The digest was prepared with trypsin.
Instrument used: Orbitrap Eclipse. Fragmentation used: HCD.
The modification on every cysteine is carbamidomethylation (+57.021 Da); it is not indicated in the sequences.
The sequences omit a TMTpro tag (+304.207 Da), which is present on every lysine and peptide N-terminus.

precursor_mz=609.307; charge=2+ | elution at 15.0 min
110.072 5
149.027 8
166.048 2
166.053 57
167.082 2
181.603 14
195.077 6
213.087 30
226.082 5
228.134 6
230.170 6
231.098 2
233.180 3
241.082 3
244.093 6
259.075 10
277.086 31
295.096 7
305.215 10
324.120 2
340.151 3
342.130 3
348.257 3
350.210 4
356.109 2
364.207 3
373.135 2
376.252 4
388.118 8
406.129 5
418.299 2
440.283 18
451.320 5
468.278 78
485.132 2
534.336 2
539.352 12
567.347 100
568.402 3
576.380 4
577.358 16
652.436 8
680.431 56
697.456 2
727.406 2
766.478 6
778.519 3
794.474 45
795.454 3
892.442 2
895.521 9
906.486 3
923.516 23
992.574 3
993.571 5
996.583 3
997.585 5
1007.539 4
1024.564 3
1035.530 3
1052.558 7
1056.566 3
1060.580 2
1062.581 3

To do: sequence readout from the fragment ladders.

The 2+ precursor at m/z 609.307 corresponds to a neutral mass of 1216.599 Da.

b ions in order from the N-terminus, measured from a proton (1.007):
b1 468.278: +467.271 = Y with the terminal +304.21
b2 567.347: +99.069 = V
b3 680.431: +113.084 = L/I
b4 794.474: +114.043 = N
b5 923.516: +129.042 = E
b6 1052.558: +129.042 = E
From the end of the b ladder to the whole peptide (MH+, less water): 147.04 = M(+15.99)

YVLNEEM(+15.99) is the matched peptide, and its calculated mass is 1216.597 Da. The masses do not tell L from I, so that choice is not read from the ladders.

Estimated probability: 0.99
Peak assignments:
y1 166.05
y2 295.10
b1 468.28
b2 567.35
b3 680.43
b4 794.47
b5 923.52
b6 1052.56
y2-CH4SO 231.10
y2-H2O 277.09
y3-H2O 406.13
b5-NH3 906.49
b6-NH3 1035.53
a1 440.28
a2 539.35
a3 652.44
a4 766.48
a5 895.52
a6 1024.56
int(NE-H2O) 226.08
int(LN) 228.13
int(NE) 244.09
int(NEE) 373.14
cleaved tag 305.22